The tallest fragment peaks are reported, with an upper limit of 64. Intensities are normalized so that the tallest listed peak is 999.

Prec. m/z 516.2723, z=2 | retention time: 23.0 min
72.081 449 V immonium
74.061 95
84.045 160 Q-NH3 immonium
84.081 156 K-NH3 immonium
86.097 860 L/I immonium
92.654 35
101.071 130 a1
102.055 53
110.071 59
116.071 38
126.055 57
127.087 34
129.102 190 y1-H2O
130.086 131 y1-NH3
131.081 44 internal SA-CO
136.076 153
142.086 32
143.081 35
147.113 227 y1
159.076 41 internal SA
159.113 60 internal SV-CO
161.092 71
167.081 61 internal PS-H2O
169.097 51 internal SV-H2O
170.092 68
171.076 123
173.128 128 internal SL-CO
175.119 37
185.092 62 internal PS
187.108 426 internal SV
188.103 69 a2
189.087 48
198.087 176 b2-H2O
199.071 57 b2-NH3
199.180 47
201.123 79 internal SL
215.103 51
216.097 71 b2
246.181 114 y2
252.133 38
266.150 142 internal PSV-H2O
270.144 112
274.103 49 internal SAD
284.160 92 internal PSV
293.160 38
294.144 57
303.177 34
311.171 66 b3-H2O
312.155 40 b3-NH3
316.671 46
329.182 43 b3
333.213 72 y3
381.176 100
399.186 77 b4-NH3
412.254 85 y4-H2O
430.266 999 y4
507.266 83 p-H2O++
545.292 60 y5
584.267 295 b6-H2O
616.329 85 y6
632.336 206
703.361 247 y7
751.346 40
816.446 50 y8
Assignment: QSLSADPSVK
Assignment confidence: high
Molecular formula: C43H74N12O17; Precursor mass error: +0.5 ppm; Share of listed intensity explained: 79%; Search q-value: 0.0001; Source protein: Heat shock protein 4b (HSPA4, A0A671WZR4); Position in protein: 763-772; Organism: Sparus aurata; Neutral mass: 1030.530 Da

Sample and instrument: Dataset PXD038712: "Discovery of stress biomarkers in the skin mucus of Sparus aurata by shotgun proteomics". The specimen is from Sparus aurata. Recorded for this sample: material: skin mucus; treatment: hypoxia. The proteins underwent trypsin digestion. Spectrometer: Q Exactive.